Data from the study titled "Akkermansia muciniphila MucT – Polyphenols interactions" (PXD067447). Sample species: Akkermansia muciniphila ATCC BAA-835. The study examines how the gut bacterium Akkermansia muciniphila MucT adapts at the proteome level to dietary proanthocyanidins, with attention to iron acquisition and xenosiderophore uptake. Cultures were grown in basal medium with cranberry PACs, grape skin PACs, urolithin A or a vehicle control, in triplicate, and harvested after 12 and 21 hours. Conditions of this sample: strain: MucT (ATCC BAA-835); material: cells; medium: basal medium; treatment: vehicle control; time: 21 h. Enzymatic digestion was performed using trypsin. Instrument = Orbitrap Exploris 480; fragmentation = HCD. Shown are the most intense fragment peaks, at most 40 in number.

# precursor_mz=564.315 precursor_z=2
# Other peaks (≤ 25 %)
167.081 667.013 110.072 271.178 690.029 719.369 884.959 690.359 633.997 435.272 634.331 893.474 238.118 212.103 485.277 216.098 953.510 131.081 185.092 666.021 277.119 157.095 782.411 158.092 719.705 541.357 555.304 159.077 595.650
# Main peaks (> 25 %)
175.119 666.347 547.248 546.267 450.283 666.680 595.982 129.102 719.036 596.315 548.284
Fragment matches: 175.119 -> y(1)+ +R, 541.357 -> y(4)+ +PIR, 485.277 -> y(8)++, 159.077 -> b(2)+ +SA, 216.098 -> b(3)+ +G, 953.510 -> b(9)+, 158.092 -> y(1)-NH3+, 782.411 -> y(6)-NH3+, 131.081 -> a(2)+, 555.304 -> precursor-H2O++
Likeliest peptide: SAGLEEPIRR (fairly confident)
Formula: C47H82N16O16
Theoretical neutral mass: 1126.6095 Da
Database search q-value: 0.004
Source protein: Cobyric acid synthase (cobQ, B2UM57)
Order not fixed by the main ion series: S1-A2, L4-E6, P7-R9